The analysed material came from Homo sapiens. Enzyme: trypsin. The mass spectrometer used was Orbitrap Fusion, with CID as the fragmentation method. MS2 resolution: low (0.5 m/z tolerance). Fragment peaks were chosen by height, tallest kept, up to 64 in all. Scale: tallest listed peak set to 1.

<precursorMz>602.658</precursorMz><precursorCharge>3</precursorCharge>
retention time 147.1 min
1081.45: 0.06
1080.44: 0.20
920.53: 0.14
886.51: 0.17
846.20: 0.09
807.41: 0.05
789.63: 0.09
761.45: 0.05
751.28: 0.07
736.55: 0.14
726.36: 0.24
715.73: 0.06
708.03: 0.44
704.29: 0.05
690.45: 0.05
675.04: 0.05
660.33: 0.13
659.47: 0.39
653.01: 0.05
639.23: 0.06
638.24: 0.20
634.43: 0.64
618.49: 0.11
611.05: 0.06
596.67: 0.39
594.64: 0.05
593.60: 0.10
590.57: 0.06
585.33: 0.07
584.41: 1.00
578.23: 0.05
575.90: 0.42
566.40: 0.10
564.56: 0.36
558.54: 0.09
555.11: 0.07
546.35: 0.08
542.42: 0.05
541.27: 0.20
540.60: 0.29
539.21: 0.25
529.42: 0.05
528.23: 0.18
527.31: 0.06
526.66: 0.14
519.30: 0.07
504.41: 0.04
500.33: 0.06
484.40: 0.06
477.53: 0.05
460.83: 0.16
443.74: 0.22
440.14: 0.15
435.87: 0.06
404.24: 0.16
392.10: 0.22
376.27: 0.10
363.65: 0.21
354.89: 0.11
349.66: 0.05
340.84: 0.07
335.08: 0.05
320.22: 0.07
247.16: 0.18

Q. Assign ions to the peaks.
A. y2 = 335.08, b5^2 = 363.65, y6^2 = 376.27, y3 = 392.10, a3 = 500.33, b8-18^2 = 519.30, b3 or b8^2 = 528.23, y4 = 539.21, y9^2 = 540.60, b9-18^2 = 575.90, precursor-18^3 = 596.67, b10^2 = 634.43, y5 = 638.24, y5 isotope = 639.23, b11^2 = 708.03, b5 = 726.36, b12^2 = 736.55, b13-18^2 = 807.41, y9 = 1080.44, y9 isotope = 1081.45

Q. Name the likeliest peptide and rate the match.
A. [TMT6plex]-GLQPTPMTLVFGC[Carbamidomethyl]R
Match confidence: 0.99

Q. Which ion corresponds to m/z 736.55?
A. m/z 736.55 is assigned as b12^2, that is, the first 12 residues (GLQPTPMTLVFG), charge 2+.

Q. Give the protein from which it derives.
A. Nitric oxide synthase 3 (NOS3, P29474), residues 1036 to 1049.